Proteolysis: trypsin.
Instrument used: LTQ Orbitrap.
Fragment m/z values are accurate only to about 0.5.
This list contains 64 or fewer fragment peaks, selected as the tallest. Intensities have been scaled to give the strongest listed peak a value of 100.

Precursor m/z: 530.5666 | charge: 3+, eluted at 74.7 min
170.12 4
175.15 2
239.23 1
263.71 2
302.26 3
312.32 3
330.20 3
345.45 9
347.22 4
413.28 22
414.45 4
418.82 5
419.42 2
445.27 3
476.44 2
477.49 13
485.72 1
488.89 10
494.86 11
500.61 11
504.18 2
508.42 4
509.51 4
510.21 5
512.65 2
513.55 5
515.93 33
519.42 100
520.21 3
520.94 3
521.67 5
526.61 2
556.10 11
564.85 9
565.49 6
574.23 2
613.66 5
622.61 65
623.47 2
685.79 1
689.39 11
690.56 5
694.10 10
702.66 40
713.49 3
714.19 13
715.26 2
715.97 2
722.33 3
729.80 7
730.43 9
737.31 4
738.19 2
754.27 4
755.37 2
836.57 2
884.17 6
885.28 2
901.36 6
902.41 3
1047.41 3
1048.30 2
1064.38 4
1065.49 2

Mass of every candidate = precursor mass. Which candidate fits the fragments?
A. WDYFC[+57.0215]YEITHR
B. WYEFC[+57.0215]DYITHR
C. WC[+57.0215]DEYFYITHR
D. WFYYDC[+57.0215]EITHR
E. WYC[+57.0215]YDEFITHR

Answer: C
b and y ions matched to peaks: 8 for A, 11 for B, 17 for C, 7 for D and 8 for E.

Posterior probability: 99%
Matched peaks:
y1 175.15
y2 312.32
y3 413.28
y5 689.39
y5++ 345.45
y6 836.57
y6++ 418.82
y7++ 500.61
y8++ 564.85
y9++ 622.61
y10++ 702.66
b2 347.22
b5 754.27
b6 901.36
b7 1064.38
y4-H2O 508.42
y8-H2O++ or y8-NH3++ 556.10
y3 isotope 414.45
y5 isotope 690.56
b5 isotope 755.37
b6 isotope 902.41
b7 isotope 1065.49